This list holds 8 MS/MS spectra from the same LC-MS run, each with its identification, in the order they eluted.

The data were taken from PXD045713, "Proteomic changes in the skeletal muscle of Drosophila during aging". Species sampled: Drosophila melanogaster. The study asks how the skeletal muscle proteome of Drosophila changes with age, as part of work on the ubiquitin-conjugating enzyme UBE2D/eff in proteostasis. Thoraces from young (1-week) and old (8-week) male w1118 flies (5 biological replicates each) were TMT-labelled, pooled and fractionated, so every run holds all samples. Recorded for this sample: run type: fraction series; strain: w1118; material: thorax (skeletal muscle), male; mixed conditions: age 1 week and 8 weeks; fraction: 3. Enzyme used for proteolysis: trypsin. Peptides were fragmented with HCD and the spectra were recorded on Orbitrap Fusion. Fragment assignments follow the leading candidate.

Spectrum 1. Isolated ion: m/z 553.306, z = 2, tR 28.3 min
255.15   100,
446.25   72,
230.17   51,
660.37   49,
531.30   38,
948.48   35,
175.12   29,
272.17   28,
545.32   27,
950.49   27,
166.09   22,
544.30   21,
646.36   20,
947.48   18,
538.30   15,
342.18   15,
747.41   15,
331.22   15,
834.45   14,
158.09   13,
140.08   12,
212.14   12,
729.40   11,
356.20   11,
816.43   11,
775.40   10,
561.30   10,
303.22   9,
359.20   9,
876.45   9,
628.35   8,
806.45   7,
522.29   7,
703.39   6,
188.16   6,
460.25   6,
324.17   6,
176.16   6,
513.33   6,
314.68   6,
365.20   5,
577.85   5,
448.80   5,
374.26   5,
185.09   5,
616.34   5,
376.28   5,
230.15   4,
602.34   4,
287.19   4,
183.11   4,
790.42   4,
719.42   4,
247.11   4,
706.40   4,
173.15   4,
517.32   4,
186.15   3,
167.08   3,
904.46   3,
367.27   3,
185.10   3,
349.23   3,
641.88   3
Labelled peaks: 158.09 -> y1-17 | 167.08 -> SP-18 internal | 175.12 -> y1 | 185.09 -> SP internal | 230.17 -> intact tag | 255.15 -> y2-17 | 272.17 -> y2 | 303.22 -> a1 | 331.22 -> b1 | 342.18 -> y3-17 | 359.20 -> y3 | 446.25 -> b2 | 460.25 -> y4 | 517.32 -> a3 | 544.30 -> p-18^2 | 545.32 -> b3 | 561.30 -> y5 | 628.35 -> b4-18 | 646.36 -> b4 | 660.37 -> y6 | 719.42 -> a5 | 729.40 -> b5-18 | 747.41 -> b5 | 775.40 -> y7 | 806.45 -> a6 | 816.43 -> b6-18 | 834.45 -> b6
Best hit: [TMT6plex]-TDVTTSPR, very strong, 99%

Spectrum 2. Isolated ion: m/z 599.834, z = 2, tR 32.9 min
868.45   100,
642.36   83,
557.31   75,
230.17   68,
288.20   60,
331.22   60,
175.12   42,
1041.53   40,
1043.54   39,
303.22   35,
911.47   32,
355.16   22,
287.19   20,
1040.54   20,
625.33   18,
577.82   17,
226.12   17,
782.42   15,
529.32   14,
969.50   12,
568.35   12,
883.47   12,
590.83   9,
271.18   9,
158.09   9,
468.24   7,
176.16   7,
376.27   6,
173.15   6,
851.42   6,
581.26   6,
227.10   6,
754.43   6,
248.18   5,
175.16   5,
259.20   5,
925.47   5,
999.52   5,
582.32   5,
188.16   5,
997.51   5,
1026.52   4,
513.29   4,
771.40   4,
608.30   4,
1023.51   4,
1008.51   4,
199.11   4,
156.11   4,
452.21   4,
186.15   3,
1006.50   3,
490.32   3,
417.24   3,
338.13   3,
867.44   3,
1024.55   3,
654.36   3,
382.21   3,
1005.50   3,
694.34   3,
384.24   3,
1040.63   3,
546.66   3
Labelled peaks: 158.09 -> y1-17 | 175.12 -> y1 | 199.11 -> PE-28 internal | 226.12 -> PQ internal | 227.10 -> PE internal | 230.17 -> intact tag | 271.18 -> y2-17 | 288.20 -> y2 | 303.22 -> a1 | 331.22 -> b1 | 355.16 -> EPQ internal | 417.24 -> y3 | 452.21 -> PEPQ internal | 468.24 -> PQEL internal | 529.32 -> a3 | 557.31 -> b3 | 581.26 -> PEPQE internal | 590.83 -> p-18^2 | 625.33 -> y5-17 | 642.36 -> y5 | 654.36 -> b4 | 694.34 -> PEPQEL internal | 754.43 -> a5 | 771.40 -> y6 | 782.42 -> b5 | 851.42 -> y7-17 | 868.45 -> y7 | 883.47 -> a6 | 911.47 -> b6 | 1024.55 -> b7
Best hit: [TMT6plex]-TPEPQELR, very strong, 99%

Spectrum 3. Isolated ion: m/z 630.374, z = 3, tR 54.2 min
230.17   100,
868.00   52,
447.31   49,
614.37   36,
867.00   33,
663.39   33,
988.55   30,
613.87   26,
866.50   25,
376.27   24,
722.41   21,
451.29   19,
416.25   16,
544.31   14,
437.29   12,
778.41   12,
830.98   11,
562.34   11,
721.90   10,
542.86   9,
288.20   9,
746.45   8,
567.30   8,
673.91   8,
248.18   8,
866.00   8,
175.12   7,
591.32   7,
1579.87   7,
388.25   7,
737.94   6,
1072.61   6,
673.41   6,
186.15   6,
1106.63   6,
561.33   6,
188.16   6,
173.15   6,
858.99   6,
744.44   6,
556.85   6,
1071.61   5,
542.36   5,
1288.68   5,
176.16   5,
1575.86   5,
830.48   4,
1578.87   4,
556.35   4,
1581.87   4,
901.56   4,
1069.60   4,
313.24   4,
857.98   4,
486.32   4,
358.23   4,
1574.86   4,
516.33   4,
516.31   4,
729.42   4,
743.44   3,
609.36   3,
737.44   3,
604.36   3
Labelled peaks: 230.17 -> intact tag | 376.27 -> y1 | 388.25 -> a1 | 416.25 -> b1 | 447.31 -> y2 | 451.29 -> b3^2 | 516.31 -> a2 | 544.31 -> b2 | 556.35 -> b5^2 | 556.85 -> b5^2+i | 562.34 -> y3 | 613.87 -> b6^2 | 614.37 -> b6^2+i | 663.39 -> y4 | 673.41 -> y8^2 | 673.91 -> y8^2+i | 721.90 -> b8^2 | 737.44 -> y9^2 | 778.41 -> y5 | 901.56 -> b3 | 988.55 -> y7
Best hit: [TMT6plex]-WQK[TMT6plex]PIDTDAK[TMT6plex], very strong, 99%

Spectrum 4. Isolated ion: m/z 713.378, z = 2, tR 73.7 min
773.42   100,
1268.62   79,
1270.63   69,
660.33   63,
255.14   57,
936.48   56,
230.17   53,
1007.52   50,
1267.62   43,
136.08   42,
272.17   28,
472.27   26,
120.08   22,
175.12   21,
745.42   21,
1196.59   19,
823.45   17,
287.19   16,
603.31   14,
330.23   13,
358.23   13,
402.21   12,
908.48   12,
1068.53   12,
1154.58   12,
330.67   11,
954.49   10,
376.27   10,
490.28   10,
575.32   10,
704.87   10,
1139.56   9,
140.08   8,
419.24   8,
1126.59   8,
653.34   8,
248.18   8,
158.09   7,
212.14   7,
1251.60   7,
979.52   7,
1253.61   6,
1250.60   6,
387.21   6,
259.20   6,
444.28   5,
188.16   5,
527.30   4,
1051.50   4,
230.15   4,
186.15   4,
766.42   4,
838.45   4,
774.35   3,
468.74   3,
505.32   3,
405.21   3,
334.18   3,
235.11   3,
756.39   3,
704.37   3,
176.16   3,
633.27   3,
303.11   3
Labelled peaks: 120.08 -> F immonium | 136.08 -> Y immonium | 158.09 -> y1-17 | 175.12 -> y1 | 230.17 -> intact tag | 235.11 -> YA internal | 255.14 -> y2-17 | 259.20 -> a1 | 272.17 -> y2 | 287.19 -> b1 | 303.11 -> NMG internal | 330.23 -> a2 | 334.18 -> GLY internal | 358.23 -> b2 | 402.21 -> y3-17 | 405.21 -> GLYA internal | 419.24 -> y3 | 444.28 -> a3 | 472.27 -> b3 | 490.28 -> y4 | 575.32 -> a4 | 603.31 -> b4 | 653.34 -> y5 | 660.33 -> b5 | 704.37 -> p-18^2 | 704.87 -> p-17^2 | 745.42 -> a6 | 756.39 -> b6-17 | 766.42 -> y6 | 773.42 -> b6 | 823.45 -> y7 | 908.48 -> a7 | 936.48 -> b7 | 954.49 -> y8 | 979.52 -> a8 | 1007.52 -> b8 | 1051.50 -> y9-17 | 1068.53 -> y9 | 1126.59 -> a9 | 1139.56 -> y10 | 1154.58 -> b9
Best hit: [TMT6plex]-GANMGLYAFPR, very strong, 99%

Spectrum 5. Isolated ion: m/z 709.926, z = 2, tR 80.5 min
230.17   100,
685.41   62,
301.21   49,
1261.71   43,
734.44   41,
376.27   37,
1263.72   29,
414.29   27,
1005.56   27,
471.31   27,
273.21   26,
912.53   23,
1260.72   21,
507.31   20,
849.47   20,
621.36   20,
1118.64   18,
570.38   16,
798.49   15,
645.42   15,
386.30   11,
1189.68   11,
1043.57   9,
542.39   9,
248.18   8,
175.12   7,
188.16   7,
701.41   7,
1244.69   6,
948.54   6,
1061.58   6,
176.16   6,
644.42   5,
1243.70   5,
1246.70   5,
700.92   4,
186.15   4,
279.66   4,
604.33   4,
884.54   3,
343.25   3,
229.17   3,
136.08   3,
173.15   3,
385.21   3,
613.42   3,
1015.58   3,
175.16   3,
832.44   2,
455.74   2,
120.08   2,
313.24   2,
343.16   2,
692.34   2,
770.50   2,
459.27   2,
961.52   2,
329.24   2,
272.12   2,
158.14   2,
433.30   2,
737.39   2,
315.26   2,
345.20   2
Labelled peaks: 230.17 -> intact tag | 272.12 -> GVD internal | 273.21 -> a1 | 301.21 -> b1 | 343.16 -> DLN internal | 376.27 -> y1 | 385.21 -> LGVD internal | 386.30 -> a2 | 414.29 -> b2 | 471.31 -> b3 | 507.31 -> y2 | 542.39 -> a4 | 570.38 -> b4 | 604.33 -> y3-17 | 621.36 -> y3 | 685.41 -> b5 | 700.92 -> p-18^2 | 701.41 -> p-17^2 | 734.44 -> y4 | 770.50 -> a6 | 798.49 -> b6 | 832.44 -> y5-17 | 849.47 -> y5 | 884.54 -> a7 | 912.53 -> b7 | 948.54 -> y6 | 1005.56 -> y7 | 1015.58 -> a8 | 1043.57 -> b8 | 1118.64 -> y8
Best hit: [TMT6plex]-ALGVDLNMK[TMT6plex], very strong, 99%

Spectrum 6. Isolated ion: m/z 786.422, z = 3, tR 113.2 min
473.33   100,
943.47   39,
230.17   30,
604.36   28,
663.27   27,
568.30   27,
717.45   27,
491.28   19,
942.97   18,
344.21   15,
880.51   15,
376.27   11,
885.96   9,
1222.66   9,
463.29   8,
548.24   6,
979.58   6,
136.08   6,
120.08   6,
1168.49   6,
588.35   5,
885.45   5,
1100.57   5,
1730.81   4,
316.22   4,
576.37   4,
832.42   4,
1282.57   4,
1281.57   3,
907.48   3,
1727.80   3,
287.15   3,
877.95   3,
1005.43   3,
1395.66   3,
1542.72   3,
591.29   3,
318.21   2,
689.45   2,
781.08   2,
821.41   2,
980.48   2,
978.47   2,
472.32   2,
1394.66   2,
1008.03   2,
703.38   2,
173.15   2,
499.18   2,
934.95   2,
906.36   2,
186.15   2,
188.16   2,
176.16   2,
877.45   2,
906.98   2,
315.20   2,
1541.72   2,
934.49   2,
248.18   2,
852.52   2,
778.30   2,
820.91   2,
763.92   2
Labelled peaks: 120.08 -> F immonium | 136.08 -> Y immonium | 230.17 -> intact tag | 316.22 -> a1 | 344.21 -> b1 | 376.27 -> y1 | 463.29 -> a2 | 473.33 -> y2 | 491.28 -> b2 | 548.24 -> DFRE internal | 568.30 -> y7^2 | 576.37 -> a3 | 588.35 -> y3 | 604.36 -> b3 | 689.45 -> a4 | 703.38 -> y4 | 717.45 -> b4 | 820.91 -> y11^2 | 821.41 -> y11^2+i | 832.42 -> y5 | 852.52 -> a5 | 877.45 -> y12^2 | 877.95 -> y12^2+i | 880.51 -> b5 | 885.45 -> b12^2 | 885.96 -> b12^2+i | 942.97 -> b13^2 | 943.47 -> b13^2+i | 979.58 -> b6 | 1222.66 -> b8
Best hit: [TMT6plex]-NFLIYVQDFREDDPK[TMT6plex], very strong, 99%

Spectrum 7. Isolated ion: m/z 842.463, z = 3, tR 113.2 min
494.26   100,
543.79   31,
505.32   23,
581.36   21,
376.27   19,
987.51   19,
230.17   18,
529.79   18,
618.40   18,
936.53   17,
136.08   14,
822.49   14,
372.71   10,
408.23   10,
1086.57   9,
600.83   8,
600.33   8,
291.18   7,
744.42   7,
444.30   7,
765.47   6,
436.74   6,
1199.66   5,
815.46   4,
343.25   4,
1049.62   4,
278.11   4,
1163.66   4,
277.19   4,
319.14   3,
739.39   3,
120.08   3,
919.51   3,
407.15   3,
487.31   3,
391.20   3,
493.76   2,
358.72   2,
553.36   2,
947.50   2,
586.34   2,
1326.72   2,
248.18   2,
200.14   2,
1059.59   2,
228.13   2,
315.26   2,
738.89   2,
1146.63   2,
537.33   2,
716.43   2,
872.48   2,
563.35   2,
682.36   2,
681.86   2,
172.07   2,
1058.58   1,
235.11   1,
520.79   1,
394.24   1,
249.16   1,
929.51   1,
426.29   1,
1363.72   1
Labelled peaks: 120.08 -> F immonium | 136.08 -> Y immonium | 172.07 -> NG internal | 200.14 -> NI-28 internal | 228.13 -> NI internal | 230.17 -> intact tag | 235.11 -> YA internal | 278.11 -> YN internal | 291.18 -> b3^2 | 315.26 -> a1 | 319.14 -> NGF internal | 343.25 -> b1 | 372.71 -> b4^2 | 376.27 -> y1 | 391.20 -> IYN internal | 407.15 -> YAGD internal | 408.23 -> b5^2 | 426.29 -> b2-18 | 436.74 -> b6^2 | 444.30 -> b2 | 487.31 -> y2-18 | 494.26 -> b7^2 | 505.32 -> y2 | 543.79 -> b8^2 | 553.36 -> a3 | 563.35 -> b3-18 | 581.36 -> b3 | 600.33 -> b9^2 | 600.83 -> b9^2+i | 618.40 -> y3 | 681.86 -> b10^2 | 682.36 -> b10^2+i | 716.43 -> a4 | 738.89 -> b11^2 | 739.39 -> b11^2+i | 744.42 -> b4 | 765.47 -> y4 | 815.46 -> b5 | 822.49 -> y5 | 872.48 -> b6 | 919.51 -> y6-17 | 936.53 -> y6 | 987.51 -> b7 | 1049.62 -> y7 | 1058.58 -> a8 | 1086.57 -> b8 | 1146.63 -> y8-17 | 1163.66 -> y8 | 1199.66 -> b9 | 1326.72 -> y9
Best hit: [TMT6plex]-ITHYAGDVIYNINGFIEK[TMT6plex], very strong, 99%

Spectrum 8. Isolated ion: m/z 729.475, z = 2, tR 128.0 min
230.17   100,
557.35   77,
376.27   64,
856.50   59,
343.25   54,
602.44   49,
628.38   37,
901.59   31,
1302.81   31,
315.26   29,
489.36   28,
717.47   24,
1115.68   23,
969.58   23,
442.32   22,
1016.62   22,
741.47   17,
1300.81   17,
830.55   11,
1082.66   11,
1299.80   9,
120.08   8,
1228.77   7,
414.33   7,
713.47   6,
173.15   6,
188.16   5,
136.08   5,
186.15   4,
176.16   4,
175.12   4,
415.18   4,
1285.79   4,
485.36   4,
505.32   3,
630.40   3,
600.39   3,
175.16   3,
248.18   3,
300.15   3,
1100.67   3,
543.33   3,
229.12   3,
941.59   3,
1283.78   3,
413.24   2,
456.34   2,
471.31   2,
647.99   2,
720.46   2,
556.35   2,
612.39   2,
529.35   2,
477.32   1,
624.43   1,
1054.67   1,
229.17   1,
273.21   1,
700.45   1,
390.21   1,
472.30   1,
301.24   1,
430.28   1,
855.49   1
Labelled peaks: 229.12 -> ID internal | 230.17 -> intact tag | 300.15 -> DAI internal | 315.26 -> a1 | 343.25 -> b1 | 376.27 -> y1 | 413.24 -> AIDL internal | 414.33 -> a2 | 415.18 -> DAID internal | 442.32 -> b2 | 489.36 -> y2 | 529.35 -> a3 | 557.35 -> b3 | 600.39 -> a4 | 602.44 -> y3 | 628.38 -> b4 | 700.45 -> y4-17 | 713.47 -> a5 | 717.47 -> y4 | 720.46 -> p-18^2 | 741.47 -> b5 | 830.55 -> y5 | 856.50 -> b6 | 901.59 -> y6 | 941.59 -> a7 | 969.58 -> b7 | 1016.62 -> y7 | 1054.67 -> a8 | 1082.66 -> b8 | 1115.68 -> y8
Best hit: [TMT6plex]-LVDAIDLLK[TMT6plex], strong, 90%